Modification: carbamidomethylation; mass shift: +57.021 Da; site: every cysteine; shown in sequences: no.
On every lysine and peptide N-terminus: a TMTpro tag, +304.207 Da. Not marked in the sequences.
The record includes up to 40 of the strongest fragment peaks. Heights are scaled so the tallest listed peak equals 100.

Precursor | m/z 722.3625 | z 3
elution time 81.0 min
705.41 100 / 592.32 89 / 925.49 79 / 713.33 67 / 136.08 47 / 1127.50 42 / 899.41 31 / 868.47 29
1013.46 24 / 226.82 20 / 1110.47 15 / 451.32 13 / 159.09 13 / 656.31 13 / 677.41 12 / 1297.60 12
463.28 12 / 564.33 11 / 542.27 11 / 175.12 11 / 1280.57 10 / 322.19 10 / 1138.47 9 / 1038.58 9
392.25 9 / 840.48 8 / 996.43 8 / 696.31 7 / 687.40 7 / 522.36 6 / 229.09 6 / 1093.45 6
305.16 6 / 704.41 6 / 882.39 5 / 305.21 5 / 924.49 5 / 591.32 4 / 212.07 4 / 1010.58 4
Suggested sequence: SAELYGINNWGNGYFR, probability 0.99
PTMs: only the fixed ones | Theoretical neutral mass: 2164.0662 Da | Precursor mass error: -0.3 ppm | Matched intensity: 91% | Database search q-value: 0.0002
Identified fragments: immonium Y = 136.08 | immonium W = 159.09 | y(1) = 175.12 | int NN = 229.09 | y(2)-NH3 = 305.16 | intact tag = 305.21 | y(2) = 322.19 | b(1) = 392.25 | b(2) = 463.28 | y(4) = 542.27 | a(3) = 564.33 | b(3) = 592.32 | y(5) = 656.31 | a(4) = 677.41 | b(4)-H2O = 687.40 | y(6)-NH3 = 696.31 | b(4) = 705.41 | y(6) = 713.33 | a(5) = 840.48 | b(5) = 868.47 | y(7)-NH3 = 882.39 | y(7) = 899.41 | b(6) = 925.49 | y(8)-NH3 = 996.43 | a(7) = 1010.58 | y(8) = 1013.46 | b(7) = 1038.58 | y(9)-NH3 = 1110.47 | y(9) = 1127.50 | y(11)-NH3 = 1280.57 | y(11) = 1297.60

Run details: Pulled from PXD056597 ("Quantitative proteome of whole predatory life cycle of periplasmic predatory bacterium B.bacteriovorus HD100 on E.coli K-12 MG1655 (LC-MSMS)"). organism=Bdellovibrio bacteriovorus HD100. The proteins had been digested by trypsin. The measurements were made on Orbitrap Fusion Lumos.